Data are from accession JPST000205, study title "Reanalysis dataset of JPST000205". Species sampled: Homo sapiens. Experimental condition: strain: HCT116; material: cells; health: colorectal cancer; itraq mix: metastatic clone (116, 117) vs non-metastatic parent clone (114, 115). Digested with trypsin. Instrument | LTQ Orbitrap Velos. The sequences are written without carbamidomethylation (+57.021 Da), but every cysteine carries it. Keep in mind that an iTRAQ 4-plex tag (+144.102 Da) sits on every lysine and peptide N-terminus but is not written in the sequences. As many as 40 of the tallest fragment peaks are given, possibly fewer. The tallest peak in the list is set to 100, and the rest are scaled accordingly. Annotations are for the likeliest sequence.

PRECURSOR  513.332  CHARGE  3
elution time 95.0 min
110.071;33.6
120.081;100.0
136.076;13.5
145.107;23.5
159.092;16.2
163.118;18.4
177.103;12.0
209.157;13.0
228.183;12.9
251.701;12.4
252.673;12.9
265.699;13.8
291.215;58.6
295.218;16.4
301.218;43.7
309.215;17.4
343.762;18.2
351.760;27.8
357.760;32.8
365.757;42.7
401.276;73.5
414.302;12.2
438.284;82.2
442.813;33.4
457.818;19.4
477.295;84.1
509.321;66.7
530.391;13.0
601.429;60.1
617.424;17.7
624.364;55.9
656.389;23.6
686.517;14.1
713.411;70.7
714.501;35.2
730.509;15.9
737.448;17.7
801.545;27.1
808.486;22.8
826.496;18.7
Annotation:
120.081 imm(F)
159.092 imm(W)
252.673 b2++
291.215 y1
309.215 b3++
365.757 b4++
401.276 b5++
457.818 b6++
477.295 y2
509.321 y7-NH3++
617.424 b3
624.364 y3
730.509 b4
737.448 y4
801.545 b5
808.486 y5
Potential peptides: {"SKLIALFWK": "99%"}
Modified residues: only the fixed ones
Molecular formula: C68[13C]9H124N15[15N]3O14
Monoisotopic mass: 1536.9757 Da
Intensity explained: 50%
Bonds covered: 7 of 8
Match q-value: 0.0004
Protein: DNA-directed RNA polymerase I subunit RPA1 (POLR1A, O95602)
Location: 189-197
Organism: Homo sapiens
Precursor neutral mass: 1536.974 Da
Order not shown by the fragments: S1-K2